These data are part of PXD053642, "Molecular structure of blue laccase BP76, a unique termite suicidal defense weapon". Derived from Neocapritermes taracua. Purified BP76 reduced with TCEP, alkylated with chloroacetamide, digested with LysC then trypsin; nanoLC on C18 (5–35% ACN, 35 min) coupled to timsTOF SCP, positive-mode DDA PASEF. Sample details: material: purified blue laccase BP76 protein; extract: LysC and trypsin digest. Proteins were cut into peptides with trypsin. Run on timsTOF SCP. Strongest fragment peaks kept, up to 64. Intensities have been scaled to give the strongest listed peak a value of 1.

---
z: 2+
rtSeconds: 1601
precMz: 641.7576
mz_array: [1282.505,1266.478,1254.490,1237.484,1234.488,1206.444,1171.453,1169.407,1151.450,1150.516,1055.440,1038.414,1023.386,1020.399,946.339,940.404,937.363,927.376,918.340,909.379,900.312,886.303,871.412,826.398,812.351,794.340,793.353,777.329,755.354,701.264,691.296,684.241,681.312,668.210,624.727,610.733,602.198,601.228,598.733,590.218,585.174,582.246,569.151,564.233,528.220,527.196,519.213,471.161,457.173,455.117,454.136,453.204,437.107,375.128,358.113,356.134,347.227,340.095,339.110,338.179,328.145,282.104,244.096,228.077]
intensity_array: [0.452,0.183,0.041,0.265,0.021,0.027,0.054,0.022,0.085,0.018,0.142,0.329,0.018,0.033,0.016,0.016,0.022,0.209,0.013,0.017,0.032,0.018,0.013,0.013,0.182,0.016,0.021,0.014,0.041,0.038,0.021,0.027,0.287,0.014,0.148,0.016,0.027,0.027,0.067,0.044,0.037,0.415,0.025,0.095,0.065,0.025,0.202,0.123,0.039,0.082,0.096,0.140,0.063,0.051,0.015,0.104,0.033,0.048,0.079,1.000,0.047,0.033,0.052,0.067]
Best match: no peptide assigned